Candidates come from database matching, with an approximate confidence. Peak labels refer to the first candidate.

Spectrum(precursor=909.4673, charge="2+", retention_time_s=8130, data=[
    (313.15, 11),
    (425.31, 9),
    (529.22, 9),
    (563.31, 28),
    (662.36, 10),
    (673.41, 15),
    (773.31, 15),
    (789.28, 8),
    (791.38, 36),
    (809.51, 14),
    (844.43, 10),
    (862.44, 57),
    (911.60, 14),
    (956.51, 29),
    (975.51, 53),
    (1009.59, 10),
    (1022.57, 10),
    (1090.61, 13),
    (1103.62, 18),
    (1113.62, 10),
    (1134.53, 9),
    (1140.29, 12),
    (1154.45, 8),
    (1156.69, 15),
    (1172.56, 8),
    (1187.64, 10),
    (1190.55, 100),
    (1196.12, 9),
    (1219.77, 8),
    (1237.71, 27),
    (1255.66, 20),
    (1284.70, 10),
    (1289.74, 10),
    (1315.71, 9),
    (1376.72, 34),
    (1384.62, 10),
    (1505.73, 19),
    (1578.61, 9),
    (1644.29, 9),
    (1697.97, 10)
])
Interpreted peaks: {"563.31": "y5+", "662.36": "y6+ +V", "791.38": "y7+ +E", "862.44": "y8+ +A", "975.51": "y9+ +L", "1103.62": "y10+ +Q", "1190.55": "y11+ +S", "1289.74": "y12+ +V", "1376.72": "y13+ +S", "1505.73": "y14+ +E", "313.15": "b3+ +VNV", "529.22": "b5+ +ES", "956.51": "b9+", "1156.69": "b11+ +AE", "1255.66": "b12+ +V", "1384.62": "b13+ +E", "773.31": "y7-H2O+", "844.43": "y8-H2O+", "1172.56": "y11-H2O+", "425.31": "b4-NH3+", "1009.59": "b10-H2O+", "1237.71": "b12-H2O+"}
Top hit: VNVESVSQLAEVEASEK, very high, 99%
PTMs: none | Formula: C76H128N20O31 | Precursor mass error: +8.0 ppm | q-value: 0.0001 | Organism: Leishmania donovani | Observed mass: 1816.920 Da

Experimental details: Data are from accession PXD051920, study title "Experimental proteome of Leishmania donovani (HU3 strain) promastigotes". The sample was sourced from Leishmania donovani. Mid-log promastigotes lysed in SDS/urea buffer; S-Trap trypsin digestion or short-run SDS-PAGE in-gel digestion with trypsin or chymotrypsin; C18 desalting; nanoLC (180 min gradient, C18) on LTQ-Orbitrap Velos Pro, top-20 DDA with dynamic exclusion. The sample: strain: HU3; material: promastigote cells; time: mid-logarithmic growth phase; medium: RPMI with 10% fetal bovine serum and hemin. Digestion: trypsin. Spectrometer: LTQ Orbitrap Velos. Fragments were measured at unit resolution, so match them within 0.5 m/z.